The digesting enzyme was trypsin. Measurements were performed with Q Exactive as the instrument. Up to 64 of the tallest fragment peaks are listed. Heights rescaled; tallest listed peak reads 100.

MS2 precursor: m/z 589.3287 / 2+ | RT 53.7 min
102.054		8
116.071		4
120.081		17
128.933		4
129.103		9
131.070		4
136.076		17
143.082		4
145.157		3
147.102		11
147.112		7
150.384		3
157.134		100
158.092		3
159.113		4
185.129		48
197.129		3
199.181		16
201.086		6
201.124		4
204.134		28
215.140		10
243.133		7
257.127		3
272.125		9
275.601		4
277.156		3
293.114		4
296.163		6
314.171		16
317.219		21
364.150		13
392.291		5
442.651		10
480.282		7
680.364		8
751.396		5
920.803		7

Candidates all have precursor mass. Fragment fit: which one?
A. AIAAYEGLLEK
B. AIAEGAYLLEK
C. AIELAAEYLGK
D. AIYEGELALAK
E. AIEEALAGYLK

Option C, AIELAAEYLGK. Matched b and y ions stand at 2 for A, 2 for B, 8 for C, 2 for D and 4 for E.

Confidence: 99%
Assigned peaks: [(147.112, "y1"), (204.134, "y2"), (317.219, "y3"), (480.282, "y4"), (680.364, "y6"), (751.396, "y7"), (185.129, "b2"), (314.171, "b3"), (129.103, "y1-H2O"), (296.163, "b3-H2O"), (157.134, "a2"), (143.082, "internal-AA"), (201.086, "internal-AE"), (215.140, "internal-IE-CO"), (243.133, "internal-IE"), (272.125, "internal-AAE"), (277.156, "internal-YL"), (293.114, "internal-EY"), (364.150, "internal-AEY"), (102.054, "E immonium"), (136.076, "Y immonium")]